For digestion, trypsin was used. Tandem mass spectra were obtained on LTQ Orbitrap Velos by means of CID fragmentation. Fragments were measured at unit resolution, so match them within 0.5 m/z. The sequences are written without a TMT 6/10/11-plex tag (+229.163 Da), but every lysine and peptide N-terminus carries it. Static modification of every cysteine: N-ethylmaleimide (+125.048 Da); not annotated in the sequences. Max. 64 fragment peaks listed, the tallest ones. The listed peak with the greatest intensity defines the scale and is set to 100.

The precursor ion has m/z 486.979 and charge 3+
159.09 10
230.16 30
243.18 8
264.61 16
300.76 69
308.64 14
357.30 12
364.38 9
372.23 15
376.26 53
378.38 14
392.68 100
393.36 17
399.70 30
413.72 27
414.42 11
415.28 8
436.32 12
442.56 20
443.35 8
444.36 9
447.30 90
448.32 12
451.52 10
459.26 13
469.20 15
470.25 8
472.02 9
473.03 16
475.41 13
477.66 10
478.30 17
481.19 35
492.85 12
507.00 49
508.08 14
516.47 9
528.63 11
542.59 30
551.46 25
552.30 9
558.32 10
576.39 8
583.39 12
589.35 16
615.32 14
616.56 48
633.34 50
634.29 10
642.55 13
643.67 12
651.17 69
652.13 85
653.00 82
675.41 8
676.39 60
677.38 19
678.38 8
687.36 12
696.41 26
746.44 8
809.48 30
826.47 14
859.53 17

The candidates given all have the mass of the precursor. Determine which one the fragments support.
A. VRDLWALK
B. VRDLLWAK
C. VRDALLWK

Option B: VRDLLWAK. Tally of matched b and y ions: 7 for A, 12 for B and 7 for C.

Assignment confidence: firm, 99%
Annotation: 376.26 y1 +K, 447.30 y2 +A, 633.34 y3 +W, 746.44 y4 +L, 859.53 y5 +L, 243.18 b2++ +VR, 300.76 b3++ +D, 357.30 b4++ +L, 826.47 b5 +L, 413.72 b5++, 507.00 b6++ +W, 542.59 b7++ +A, 615.32 y3-H2O, 481.19 parent-H2O+++, 159.09 imm W, 448.32 y2 M+1, 634.29 y3 M+1